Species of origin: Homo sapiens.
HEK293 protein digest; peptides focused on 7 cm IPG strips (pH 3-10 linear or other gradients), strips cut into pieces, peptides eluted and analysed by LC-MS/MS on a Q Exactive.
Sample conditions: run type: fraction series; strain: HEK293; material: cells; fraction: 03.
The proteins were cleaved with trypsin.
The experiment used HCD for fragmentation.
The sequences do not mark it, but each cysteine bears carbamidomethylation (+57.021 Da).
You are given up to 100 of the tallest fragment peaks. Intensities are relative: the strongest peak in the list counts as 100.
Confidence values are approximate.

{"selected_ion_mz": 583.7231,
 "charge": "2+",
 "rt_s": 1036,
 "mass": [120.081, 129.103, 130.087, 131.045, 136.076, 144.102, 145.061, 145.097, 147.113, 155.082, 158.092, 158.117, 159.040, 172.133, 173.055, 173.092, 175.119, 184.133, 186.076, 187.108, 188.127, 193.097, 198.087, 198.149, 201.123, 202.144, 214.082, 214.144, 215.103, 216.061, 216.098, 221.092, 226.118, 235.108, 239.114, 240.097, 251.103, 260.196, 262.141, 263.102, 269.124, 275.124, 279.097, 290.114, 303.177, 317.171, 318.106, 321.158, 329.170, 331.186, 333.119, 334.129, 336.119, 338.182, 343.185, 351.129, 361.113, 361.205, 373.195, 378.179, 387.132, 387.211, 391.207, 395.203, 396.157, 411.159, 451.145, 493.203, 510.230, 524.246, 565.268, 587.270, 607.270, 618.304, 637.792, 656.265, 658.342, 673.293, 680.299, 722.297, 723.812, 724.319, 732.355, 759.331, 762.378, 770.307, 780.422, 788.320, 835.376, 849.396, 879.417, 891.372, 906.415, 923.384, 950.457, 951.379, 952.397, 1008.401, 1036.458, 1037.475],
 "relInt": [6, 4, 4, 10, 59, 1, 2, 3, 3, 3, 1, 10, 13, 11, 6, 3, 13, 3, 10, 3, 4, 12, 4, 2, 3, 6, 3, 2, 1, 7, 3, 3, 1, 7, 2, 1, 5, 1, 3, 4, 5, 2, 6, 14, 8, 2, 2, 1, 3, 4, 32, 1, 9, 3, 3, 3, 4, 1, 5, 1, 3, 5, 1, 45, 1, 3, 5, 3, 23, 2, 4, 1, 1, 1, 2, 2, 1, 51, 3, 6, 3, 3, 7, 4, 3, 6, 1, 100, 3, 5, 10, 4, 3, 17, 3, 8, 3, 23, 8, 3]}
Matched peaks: 175.119 -> y1 +R | 338.182 -> y2 +Y | 395.203 -> y3 +G | 510.230 -> y4 +D | 673.293 -> y5 +Y | 788.320 -> y6 +D | 951.379 -> y7 +Y | 1008.401 -> y8 +G | 159.040 -> b1 +[Carbamyl]-D | 216.061 -> b2 +G | 158.092 -> y1-NH3 | 321.158 -> y2-NH3 | 378.179 -> y3-NH3 | 493.203 -> y4-NH3 | 656.265 -> y5-NH3 | 770.307 -> y6-H2O | 361.113 -> b3-H2O | 131.045 -> a1 | 351.129 -> a3 | 145.061 -> DG-CO internal | 173.055 -> DG internal | 193.097 -> GY-CO internal | 221.092 -> GY internal | 251.103 -> YD-CO internal | 279.097 -> YD internal | 336.119 -> GYD internal | 451.145 -> DYDG internal | 136.076 -> imm Y
Best match: [Carbamyl]-DGYDYDGYR
Conf.: near certain, 99%
Competing matches: nothing close
Mods: carbamylation on the N-terminus
Molecular formula: C50H63N13O20
Theoretical neutral mass: 1165.4312 Da
Cleavages seen: 8 of 8
Source protein: Serine/arginine-rich splicing factor 1 (SRSF1, Q07955)
Protein positions: 75-83
Measured neutral mass: 1165.432 Da
Order not shown by the fragments: none